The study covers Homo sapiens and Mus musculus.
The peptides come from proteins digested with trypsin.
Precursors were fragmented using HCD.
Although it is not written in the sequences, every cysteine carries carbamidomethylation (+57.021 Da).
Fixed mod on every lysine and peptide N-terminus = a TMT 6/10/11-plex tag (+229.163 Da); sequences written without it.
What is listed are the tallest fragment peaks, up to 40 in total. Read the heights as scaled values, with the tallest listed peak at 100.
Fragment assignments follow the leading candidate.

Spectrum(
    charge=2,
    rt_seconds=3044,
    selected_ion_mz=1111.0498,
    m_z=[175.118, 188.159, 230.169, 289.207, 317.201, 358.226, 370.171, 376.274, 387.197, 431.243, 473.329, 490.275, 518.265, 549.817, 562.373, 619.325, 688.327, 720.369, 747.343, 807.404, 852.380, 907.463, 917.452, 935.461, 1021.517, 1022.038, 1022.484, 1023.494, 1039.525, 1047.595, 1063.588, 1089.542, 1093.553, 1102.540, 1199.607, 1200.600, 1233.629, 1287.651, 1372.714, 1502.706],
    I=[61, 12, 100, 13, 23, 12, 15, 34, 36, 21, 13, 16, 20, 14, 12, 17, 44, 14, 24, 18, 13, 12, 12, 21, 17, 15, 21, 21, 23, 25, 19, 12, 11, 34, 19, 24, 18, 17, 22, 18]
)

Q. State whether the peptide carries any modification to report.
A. None to report.

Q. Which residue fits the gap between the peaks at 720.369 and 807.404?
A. Peak-to-peak difference 87.035; matches serine (S), residue mass 87.032.

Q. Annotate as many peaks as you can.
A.
- 175.118: y1
- 387.197: y3
- 747.343: y6
- 1102.540: y9
- 1199.607: y10
- 317.201: b1
- 431.243: b3
- 619.325: b5
- 720.369: b6
- 807.404: b7
- 935.461: b8
- 1022.484: b9
- 370.171: y3-NH3
- 917.452: b8-H2O
- 289.207: a1
- 907.463: a8
- 230.169: tag ion
- 1023.494: b9 M+1
- 1200.600: y10 M+1

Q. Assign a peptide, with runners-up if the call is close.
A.
- SGGSTTSQSPLLETCVPDR (confidence 0.99)

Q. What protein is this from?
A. Prothrombin (F2, P00735, Bos taurus), residues 200 to 218.